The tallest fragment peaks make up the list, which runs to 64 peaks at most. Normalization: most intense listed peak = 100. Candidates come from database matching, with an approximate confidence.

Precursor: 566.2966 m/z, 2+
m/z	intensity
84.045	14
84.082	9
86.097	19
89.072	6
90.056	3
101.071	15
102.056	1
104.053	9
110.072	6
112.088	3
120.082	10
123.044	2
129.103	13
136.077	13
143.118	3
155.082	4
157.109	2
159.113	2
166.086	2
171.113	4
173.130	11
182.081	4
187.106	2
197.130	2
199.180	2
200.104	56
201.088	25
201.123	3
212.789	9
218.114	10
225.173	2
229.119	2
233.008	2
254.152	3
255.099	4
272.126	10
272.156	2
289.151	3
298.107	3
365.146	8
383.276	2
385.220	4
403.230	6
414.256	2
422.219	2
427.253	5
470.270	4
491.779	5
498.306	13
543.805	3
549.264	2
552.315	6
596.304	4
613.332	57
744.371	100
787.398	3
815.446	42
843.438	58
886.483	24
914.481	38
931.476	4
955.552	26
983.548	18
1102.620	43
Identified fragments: 744.371: b6, 843.438: b7, 613.332: b5, 200.104: y2-18, 815.446: a7, 914.481: b8, 201.088: y2-17, 886.483: a8, 86.097: imm. L/I, 101.071: imm. Q, 84.045: imm. Q-17, 498.306: b4, 218.114: y2, 272.126: y3-17, 104.053: imm. M, 596.304: b5-17, 171.113: int VA, 201.123: int ID-28, 90.056: y1, 112.088: imm. R-17, 289.151: y3, 143.118: int VA-28, 422.219: b7^2, 383.276: b3, 229.119: int ID
What it could be:
  RLIDDMVAQA (99%)
Molecular formula: C47H82N14O16S
Calculated monoisotopic mass: 1130.5754 Da
Precursor mass error: +2.9 ppm
Backbone bonds with an ion: 7 of 9
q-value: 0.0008
Source protein: Isocitrate dehydrogenase [NADP] cytoplasmic (IDH1, O75874)
Measured neutral mass: 1130.579 Da
Residues whose order the peaks leave open: R1-I3

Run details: The biological material was derived from Homo sapiens. The sample: extract: MHC class I immunoprecipitated peptides. Protease: none. Tandem mass spectra were obtained on orbitrap.